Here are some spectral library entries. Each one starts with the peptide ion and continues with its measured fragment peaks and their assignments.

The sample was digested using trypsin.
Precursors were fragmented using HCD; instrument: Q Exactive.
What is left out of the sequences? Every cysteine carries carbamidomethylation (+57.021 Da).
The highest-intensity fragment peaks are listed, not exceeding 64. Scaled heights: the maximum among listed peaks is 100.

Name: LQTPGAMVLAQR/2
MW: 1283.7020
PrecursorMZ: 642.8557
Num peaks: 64
96.817 21
120.081 7
127.087 10
129.102 22
131.118 10
143.118 7
147.113 10
155.081 18
169.133 50
171.113 50
173.128 9
175.119 21 y1
197.128 36
199.108 42
201.123 13
215.139 8
217.134 17
225.123 10 b2-17
226.154 15
231.097 7
232.140 11
242.149 42 b2
245.128 55
254.149 10
282.180 8
284.160 7
296.159 6
326.171 7 b3-17
343.197 11 b3
343.234 23
344.192 18
345.224 49
356.147 7
413.203 15
422.712 7
431.213 7
451.726 7
471.237 73
471.745 28
472.257 8
494.261 8
512.270 7
513.282 16 y10-18^2
522.287 12 y10^2
543.301 100
568.381 43
578.819 12
717.404 7 y6
738.490 23
788.436 6 y7
809.525 20
832.453 13
844.416 13
845.463 10 y8
862.990 6
889.472 82
902.448 13
910.571 13
941.467 53
942.511 71 y9
988.544 21
1040.533 6
1043.565 24 y10
1085.594 57
Conf.: 0.99

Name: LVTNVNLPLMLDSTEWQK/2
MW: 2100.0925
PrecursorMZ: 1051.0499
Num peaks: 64
169.133 7
175.119 12
183.149 8
185.165 7 a2
197.128 18
211.144 8
213.159 11 b2
216.098 12
221.128 28
249.123 17
267.148 7
268.167 7
296.198 7 b3-18
315.168 8 internal VTN
378.166 19
415.158 9
428.246 9 b4
429.207 8 internal TNVN
433.171 17
461.246 27 y3
510.294 8 b5-17
527.320 16 b5
532.326 26
541.372 7
542.288 11
546.255 24
617.293 23 y10-17^2
624.336 9 b6-17
641.365 9 b6
645.391 7
673.325 25 y5-18
737.419 11 b7-17
754.445 19 b7
778.373 12 y6
855.551 20
893.399 9 y7
969.606 10
970.597 11
1006.487 11 y8
1084.620 9
1092.574 29
1137.523 9 y9
1155.650 12
1156.659 14
1179.605 19
1214.656 25
1241.554 7
1254.731 15
1255.729 20
1277.178 8
1292.703 8
1322.781 10
1323.780 18
1347.660 100 y11
1372.734 13
1421.734 7
1433.268 8
1450.857 7
1451.849 11
1460.740 19 y12
1574.785 27 y13
1698.822 8
1699.846 13
1700.828 8
Conf.: 0.99